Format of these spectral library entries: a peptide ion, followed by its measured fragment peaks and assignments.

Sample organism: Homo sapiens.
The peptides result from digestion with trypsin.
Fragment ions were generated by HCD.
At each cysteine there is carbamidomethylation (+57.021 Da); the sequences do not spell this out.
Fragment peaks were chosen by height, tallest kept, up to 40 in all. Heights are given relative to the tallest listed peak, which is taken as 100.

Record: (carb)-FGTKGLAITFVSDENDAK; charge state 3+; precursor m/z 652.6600
110.072  4%
120.081  100% "imm(F)"
129.103  16% "y_1-H2O"
130.087  4% "y_1-NH3"
136.076  14%
147.113  7% "y_1"
175.119  4%
183.149  3%
187.108  13% "internal-VS"
197.128  5%
201.124  3% "y_2-NH3"
205.098  3%
211.142  3%
215.104  6%
218.151  8% "y_2"
219.150  6% "internal-FV-CO"
221.129  21% "internal-TF-CO"
247.145  4% "internal-FV"
249.123  8% "internal-TF"
275.005  3%
288.132  3%
355.070  7%
359.029  6%
407.197  4%
429.091  5%
447.216  4% "y_4"
545.285  7%
576.262  5% "y_5"
611.370  4%
647.343  4% "b_6"
691.290  14% "y_6"
701.365  14% "b_7-NH3"
718.391  7% "b_7"
778.322  68% "y_7"
877.385  32% "y_8"
914.514  16% "b_9-H2O"
1024.461  13% "y_9"
1062.931  4%
1112.831  5%
1125.517  13% "y_10"
Estimated confidence: 0.85

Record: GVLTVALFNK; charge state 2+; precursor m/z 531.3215
120.081  15% "imm(F)"
122.082  7%
129.103  50% "a_2"
147.113  7% "y_1"
157.098  31% "b_2"
187.145  15% "internal-LT-CO"
201.125  7% "internal-TV"
215.140  22% "internal-LT"
225.160  7%
235.108  23%
244.108  19%
253.141  19%
261.156  17% "y_2"
270.181  26% "b_3"
353.218  17% "b_4-H2O"
371.229  19% "b_4"
373.711  9%
403.288  8%
408.224  22% "y_3"
444.270  9% "y_8-H2O 2+"
452.287  15% "b_5-H2O"
453.277  18% "y_8 2+"
521.308  21% "y_4"
522.318  44% "precursor-H2O 2+"
526.295  7%
561.831  8%
592.346  69% "y_5"
666.357  21%
686.447  8%
691.413  72% "y_6"
720.367  7%
737.398  24%
745.296  14%
746.421  25%
776.499  7%
777.500  8%
792.461  100% "y_7"
800.490  20%
817.453  16%
905.547  50% "y_8"
Estimated confidence: 0.99

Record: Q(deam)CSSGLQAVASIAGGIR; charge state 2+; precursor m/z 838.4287
102.056  6% "a_1"
120.082  9%
129.067  19% "internal-AG"
133.044  7% "imm(C(cam))"
147.077  10%
147.114  6%
171.114  10% "internal-GL"
175.120  16% "y_1"
242.151  6% "internal-LQ"
244.075  7%
268.095  10%
272.071  19% "b_2-H2O"
290.082  21% "b_2"
359.103  15% "b_3-H2O"
377.116  7% "b_3"
394.139  7%
402.249  24% "y_4"
410.115  8%
428.125  10%
473.287  31% "y_5"
485.147  31%
503.158  18% "b_5-H2O"
586.371  13% "y_6"
606.255  7% "a_6"
616.242  15% "b_6-H2O"
634.251  6% "b_6"
673.403  43% "y_7"
682.346  5%
744.441  100% "y_8"
815.340  20% "b_8-H2O"
833.352  6% "b_8"
843.509  63% "y_9"
875.453  6%
914.549  82% "y_10"
1025.585  11% "y_11-NH3"
1042.605  74% "y_11"
1155.692  12% "y_12"
1212.714  20% "y_13"
1299.735  10% "y_14"
1386.784  14% "y_15"
Estimated confidence: 0.99

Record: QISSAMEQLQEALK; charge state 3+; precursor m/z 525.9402
101.072  19% "a_1"
102.056  28% "imm(E)"
104.053  33% "imm(M)"
110.072  20%
120.081  100%
129.066  17%
129.103  49% "y_1-H2O"
130.065  13%
130.087  18% "y_1-NH3"
136.076  35%
143.118  13%
147.113  32% "y_1"
155.118  11%
159.092  12%
173.129  11%
175.119  23%
177.103  17%
187.108  14%
197.129  15%
201.124  16%
214.156  17% "a_2"
240.098  10%
242.151  14% "b_2"
258.109  13%
260.197  10% "y_2"
273.135  17%
301.188  12% "a_3"
307.146  15%
331.234  10% "y_3"
460.279  16% "y_4"
469.241  18% "b_5-H2O"
487.253  14% "b_5"
561.340  10%
571.310  12% "y_5-NH3"
588.335  25% "y_5"
591.322  17%
701.420  27% "y_6"
750.453  24%
812.451  10% "y_7-NH3"
829.478  14% "y_7"
Estimated confidence: 0.99